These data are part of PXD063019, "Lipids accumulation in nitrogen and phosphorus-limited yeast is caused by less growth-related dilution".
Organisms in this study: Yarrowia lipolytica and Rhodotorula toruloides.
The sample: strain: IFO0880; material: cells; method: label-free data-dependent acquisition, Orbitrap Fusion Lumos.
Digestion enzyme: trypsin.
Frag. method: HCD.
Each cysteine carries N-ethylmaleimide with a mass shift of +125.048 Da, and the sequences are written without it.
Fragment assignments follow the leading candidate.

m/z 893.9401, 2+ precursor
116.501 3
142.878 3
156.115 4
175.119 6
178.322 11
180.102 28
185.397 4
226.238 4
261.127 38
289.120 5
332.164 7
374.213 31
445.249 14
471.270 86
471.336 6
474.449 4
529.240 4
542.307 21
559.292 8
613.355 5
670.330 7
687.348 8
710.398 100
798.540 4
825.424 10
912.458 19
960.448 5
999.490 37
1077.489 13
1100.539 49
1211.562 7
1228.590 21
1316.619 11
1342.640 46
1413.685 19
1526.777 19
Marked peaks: 175.119 y1+ +R; 471.270 y4+ +PAQ; 542.307 y5+ +A; 710.398 y7+ +PA; 825.424 y8+ +D; 912.458 y9+ +S; 999.490 y10+ +S; 1100.539 y11+ +T; 1228.590 y12+ +Q; 1342.640 y13+ +N; 261.127 b2+ +IM[Oxidation]; 374.213 b3+ +L; 445.249 b4+ +A; 559.292 b5+ +N; 687.348 b6+ +Q; 1077.489 b10+; 1316.619 b13+ +PAA; 1413.685 b14+ +P; 1211.562 y12-NH3+; 670.330 b6-NH3+; 332.164 internal M[Oxidation]LA
Shortlist:
- IM[Oxidation]LANQTSSDPAAPAQR [0.99]
Chemical formula: C73H123N23O27S
Theoretical neutral mass: 1785.8679 Da
Precursor mass error: -1.3 ppm
Intensity explained: 84%
Source protein: S-adenosylmethionine transporter (FGENESH: predicted gene_2.113, A0A0K3C895)
Position in protein: 228-244
Taxon: Rhodotorula toruloides
Observed mass: 1785.866 Da
Stretches of unproven order: I1-M2, P11-A12, A15-Q16